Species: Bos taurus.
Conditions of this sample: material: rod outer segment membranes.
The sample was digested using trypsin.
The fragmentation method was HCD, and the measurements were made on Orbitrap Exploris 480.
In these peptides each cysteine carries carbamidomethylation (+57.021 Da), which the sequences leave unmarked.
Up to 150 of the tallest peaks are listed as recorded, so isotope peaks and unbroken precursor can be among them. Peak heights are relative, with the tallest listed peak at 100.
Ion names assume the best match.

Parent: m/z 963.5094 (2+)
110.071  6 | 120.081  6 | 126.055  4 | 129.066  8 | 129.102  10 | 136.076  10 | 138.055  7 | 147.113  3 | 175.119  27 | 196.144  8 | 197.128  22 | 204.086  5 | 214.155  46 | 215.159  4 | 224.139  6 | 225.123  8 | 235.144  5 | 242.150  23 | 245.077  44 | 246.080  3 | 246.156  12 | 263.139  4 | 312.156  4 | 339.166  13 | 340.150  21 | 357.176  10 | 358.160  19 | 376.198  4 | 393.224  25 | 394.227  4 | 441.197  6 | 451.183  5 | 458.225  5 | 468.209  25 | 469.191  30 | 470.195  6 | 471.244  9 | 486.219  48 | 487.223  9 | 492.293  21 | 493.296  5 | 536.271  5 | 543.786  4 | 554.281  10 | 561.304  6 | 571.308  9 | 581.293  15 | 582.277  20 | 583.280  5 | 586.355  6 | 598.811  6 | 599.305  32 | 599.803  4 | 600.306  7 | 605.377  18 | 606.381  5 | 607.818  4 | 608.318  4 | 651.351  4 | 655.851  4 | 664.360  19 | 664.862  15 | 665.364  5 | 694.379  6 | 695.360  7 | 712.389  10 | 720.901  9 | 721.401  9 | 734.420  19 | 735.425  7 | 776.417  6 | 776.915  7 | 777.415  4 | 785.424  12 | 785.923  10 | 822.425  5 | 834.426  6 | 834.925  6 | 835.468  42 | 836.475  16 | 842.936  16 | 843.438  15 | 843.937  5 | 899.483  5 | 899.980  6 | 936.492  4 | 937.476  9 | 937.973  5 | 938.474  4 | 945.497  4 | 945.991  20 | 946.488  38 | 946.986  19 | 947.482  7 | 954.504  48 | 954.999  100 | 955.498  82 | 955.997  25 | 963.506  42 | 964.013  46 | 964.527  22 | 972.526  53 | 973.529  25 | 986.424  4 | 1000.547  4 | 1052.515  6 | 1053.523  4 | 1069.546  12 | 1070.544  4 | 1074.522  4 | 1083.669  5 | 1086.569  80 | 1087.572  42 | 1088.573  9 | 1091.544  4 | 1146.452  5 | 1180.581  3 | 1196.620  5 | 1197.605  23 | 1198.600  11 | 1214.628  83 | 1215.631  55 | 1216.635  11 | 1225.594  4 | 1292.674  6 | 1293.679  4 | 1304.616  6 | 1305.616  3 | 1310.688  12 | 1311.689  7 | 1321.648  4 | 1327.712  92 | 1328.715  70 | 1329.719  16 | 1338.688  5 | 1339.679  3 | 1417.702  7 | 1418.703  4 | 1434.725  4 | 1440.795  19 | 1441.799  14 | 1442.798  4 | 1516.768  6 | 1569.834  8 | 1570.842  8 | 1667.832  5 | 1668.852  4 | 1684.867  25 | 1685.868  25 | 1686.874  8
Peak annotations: 175.119 is y1 +R; 246.156 is y2 +A; 393.224 is y3 +F; 492.293 is y4 +V; 605.377 is y5 +I; 734.420 is y6 +E; 835.468 is y7 +T; 972.526 is y8 +H; 1086.569 is y9 +N; 543.786 is y9++; 1214.628 is y10 +Q; 607.818 is y10++; 1327.712 is y11 +L; 664.360 is y11++; 1440.795 is y12 +I; 720.901 is y12++; 1569.834 is y13 +E; 785.424 is y13++; 1684.867 is y14 +D; 842.936 is y14++; 899.483 is y15++ +I; 242.150 is b2 +QI; 357.176 is b3 +D; 486.219 is b4 +E; 599.305 is b5 +I; 712.389 is b6 +L; 1091.544 is b9 +QNH; 1321.648 is b11 +TE; 1434.725 is b12 +I; 376.198 is y3-NH3; 1069.546 is y9-NH3; 1196.620 is y10-H2O; 1197.605 is y10-NH3; 598.811 is y10-H2O++; 1310.688 is y11-NH3; 655.851 is y11-NH3++; 776.417 is y13-H2O++; 776.915 is y13-NH3++; 1667.832 is y14-NH3; 834.426 is y14-NH3++; 224.139 is b2-H2O; 225.123 is b2-NH3; 339.166 is b3-H2O; 340.150 is b3-NH3; 468.209 is b4-H2O; 469.191 is b4-NH3; 581.293 is b5-H2O; 582.277 is b5-NH3; 694.379 is b6-H2O; 695.360 is b6-NH3; 1074.522 is b9-NH3; 1304.616 is b11-NH3; 1417.702 is b12-NH3; 1516.768 is b13-NH3; 214.155 is a2; 458.225 is a4; 571.308 is a5; 954.999 is precursor-NH3++; 963.506 is precursor++; 245.077 is internal-DE; 358.160 is internal-IDE; 471.244 is internal-IDEI; 110.071 is immonium H; 120.081 is immonium F; 215.159 is a2 iso1; 246.080 is internal-DE iso1; 394.227 is y3 iso1; 470.195 is b4-NH3 iso1; 487.223 is b4 iso1; 493.296 is y4 iso1; 583.280 is b5-NH3 iso1; 600.306 is b5 iso1; 606.381 is y5 iso1; 608.318 is y10++ iso1; 664.862 is y11++ iso1; 665.364 is y11++ iso2; 721.401 is y12++ iso1; 735.425 is y6 iso1; 777.415 is y13-NH3++ iso1; 785.923 is y13++ iso1; 834.925 is y14-NH3++ iso1; 836.475 is y7 iso1; 843.438 is y14++ iso1; 843.937 is y14++ iso2; 899.980 is y15++ iso1; 955.498 is precursor-NH3++ iso1; 955.997 is precursor-NH3++ iso2; 964.013 is precursor++ iso1; 973.529 is y8 iso1; 1070.544 is y9-NH3 iso1; 1087.572 is y9 iso1; 1088.573 is y9 iso2; 1198.600 is y10-NH3 iso1; 1215.631 is y10 iso1; 1216.635 is y10 iso2; 1305.616 is b11-NH3 iso1; 1311.689 is y11-NH3 iso1; 1328.715 is y11 iso1; 1329.719 is y11 iso2; 1418.703 is b12-NH3 iso1; 1441.799 is y12 iso1; 1442.798 is y12 iso2; 1570.842 is y13 iso1; 1685.868 is y14 iso1; 1686.874 is y14 iso2
Best match: QIDEILQNHTEIVFAR
Conf.: uncertain
Also possible: QLDEILQNHTEIVFAR (uncertain)
I/L variants: identical fragment masses.
Neutral mass: 1925.004 Da